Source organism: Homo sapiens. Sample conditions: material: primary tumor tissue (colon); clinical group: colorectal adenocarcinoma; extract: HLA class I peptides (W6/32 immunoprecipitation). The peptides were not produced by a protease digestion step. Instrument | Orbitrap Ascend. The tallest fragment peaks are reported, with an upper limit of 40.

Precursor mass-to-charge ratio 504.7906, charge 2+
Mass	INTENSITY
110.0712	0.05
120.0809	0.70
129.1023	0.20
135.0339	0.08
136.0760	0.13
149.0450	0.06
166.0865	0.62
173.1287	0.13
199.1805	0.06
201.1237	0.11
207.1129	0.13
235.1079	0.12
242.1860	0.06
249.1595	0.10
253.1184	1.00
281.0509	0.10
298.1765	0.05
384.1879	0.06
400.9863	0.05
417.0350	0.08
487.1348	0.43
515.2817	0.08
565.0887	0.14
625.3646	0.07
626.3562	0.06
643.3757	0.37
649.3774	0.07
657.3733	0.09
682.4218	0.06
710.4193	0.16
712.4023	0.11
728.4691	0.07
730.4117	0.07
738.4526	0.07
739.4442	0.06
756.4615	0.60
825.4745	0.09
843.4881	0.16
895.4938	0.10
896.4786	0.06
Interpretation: IKNSSLLSF
Estimated probability: 0.95
Runners-up: n/a
Modifications: none
Monoisotopic mass: 1007.5651 Da
Share of listed intensity explained: 63%
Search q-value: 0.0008
Source protein: Uncharacterized protein KIAA1143 (KIAA1143, Q96AT1)
Organism: Homo sapiens
Observed mass: 1007.567 Da
Order taken from the database: N3-L6
Fragment ions: 120.0809 -> immonium F | 166.0865 -> y1 | 173.1287 -> int(SL-CO) | 201.1237 -> int(SL) | 235.1079 -> y2-H2O | 242.1860 -> b2 | 253.1184 -> y2 | 625.3646 -> b6-H2O | 626.3562 -> b6-NH3 | 643.3757 -> b6 | 728.4691 -> a7 | 738.4526 -> b7-H2O | 756.4615 -> b7 | 825.4745 -> b8-H2O | 843.4881 -> b8 | 895.4938 -> y8